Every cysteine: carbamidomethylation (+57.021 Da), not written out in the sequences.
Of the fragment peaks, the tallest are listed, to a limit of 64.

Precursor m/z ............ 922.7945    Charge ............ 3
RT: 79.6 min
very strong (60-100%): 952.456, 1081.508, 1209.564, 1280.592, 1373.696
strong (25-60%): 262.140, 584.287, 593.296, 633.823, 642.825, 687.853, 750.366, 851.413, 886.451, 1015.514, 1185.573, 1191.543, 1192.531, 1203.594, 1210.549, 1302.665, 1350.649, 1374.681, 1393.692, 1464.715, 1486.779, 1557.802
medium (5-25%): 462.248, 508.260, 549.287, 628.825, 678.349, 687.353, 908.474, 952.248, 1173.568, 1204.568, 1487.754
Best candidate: IRSELESAETSVALAQETTSNSSIDK [very high]
Modified residues: none | Formula: C113H192N32O48 | Mass error: +1.8 ppm | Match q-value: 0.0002 | Protein match: Aldehyde dehydrogenase domain-containing protein (RvY_10468-1, A0A1D1VLV3) | Protein positions: 482-507 | Order taken from the database: I1-A8, T10-S11, S20-N21, S23-I24, D25-K26
Labelled peaks: y2 +DK 262.140, y4 +SI 462.248, y5 +S 549.287, y7 +SN 750.366, y8 +T 851.413, y9 +T 952.456, y10 +E 1081.508, y11 +Q 1209.564, y12 +A 1280.592, y13 +L 1393.692, y14 +A 1464.715, b8 886.451, b9 +E 1015.514, b9++ 508.260, b11 +TS 1203.594, b12 +V 1302.665, b13 +A 1373.696, b13++ 687.353, b14 +L 1486.779, b15 +A 1557.802, y11-H2O 1191.543, y11-NH3 1192.531, b11-H2O 1185.573, b11-H2O++ 593.296, b12-H2O++ 642.825, b13-H2O++ 678.349

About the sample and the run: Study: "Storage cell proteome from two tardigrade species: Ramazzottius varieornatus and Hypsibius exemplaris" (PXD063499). Organisms in this study: Ramazzottius varieornatus and Hypsibius exemplaris. Cleavage enzyme: trypsin. How were the spectra acquired? On Orbitrap Exploris 480, using HCD.